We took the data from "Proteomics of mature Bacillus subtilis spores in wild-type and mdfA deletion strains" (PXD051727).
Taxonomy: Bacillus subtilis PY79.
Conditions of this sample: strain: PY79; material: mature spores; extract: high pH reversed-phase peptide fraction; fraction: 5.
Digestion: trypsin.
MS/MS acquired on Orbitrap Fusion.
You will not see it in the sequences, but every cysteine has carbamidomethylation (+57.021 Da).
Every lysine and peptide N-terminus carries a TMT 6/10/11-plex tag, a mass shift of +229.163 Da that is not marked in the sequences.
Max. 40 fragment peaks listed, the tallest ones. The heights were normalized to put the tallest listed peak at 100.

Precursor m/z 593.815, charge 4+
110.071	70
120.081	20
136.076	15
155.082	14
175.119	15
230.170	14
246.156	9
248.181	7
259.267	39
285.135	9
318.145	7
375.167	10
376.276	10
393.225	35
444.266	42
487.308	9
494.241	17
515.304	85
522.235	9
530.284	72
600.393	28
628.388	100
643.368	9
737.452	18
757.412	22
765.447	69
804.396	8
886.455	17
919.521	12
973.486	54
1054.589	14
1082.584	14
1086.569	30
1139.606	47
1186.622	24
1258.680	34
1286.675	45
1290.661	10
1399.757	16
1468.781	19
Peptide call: VDAIHPGYGFLSENIHFAR
Posterior probability: 0.99
Also possible: none close
Formula: C107[13C]4H163N28[15N]O29
Calculated monoisotopic mass: 2371.2276 Da
Bond coverage: 16 of 18
Taxon: Bacillus subtilis
Measured neutral mass: 2371.231 Da
Residues the ladder does not order: V1-D2, P6-G7
Fragment matches:
110.071	70 = Imm-H
120.081	20 = Imm-F
136.076	15 = Imm-Y
155.082	14 = internal PG
175.119	15 = y1
230.170	14 = tag ion
246.156	9 = y2
248.181	7 = unassigned
259.267	39 = unassigned
285.135	9 = internal HF
318.145	7 = internal PGY
375.167	10 = internal PGYG
376.276	10 = unassigned
393.225	35 = y3
444.266	42 = b2
487.308	9 = a3
494.241	17 = unassigned
515.304	85 = b3
522.235	9 = internal PGYGF
530.284	72 = y4
600.393	28 = a4
628.388	100 = b4
643.368	9 = y5
737.452	18 = a5
757.412	22 = y6
765.447	69 = b5
804.396	8 = y14 2+
886.455	17 = y7
919.521	12 = b7
973.486	54 = y8
1054.589	14 = a8
1082.584	14 = b8
1086.569	30 = y9
1139.606	47 = b9
1186.622	24 = prec 2+
1258.680	34 = a10
1286.675	45 = b10
1290.661	10 = y11
1399.757	16 = b11
1468.781	19 = b12-H2O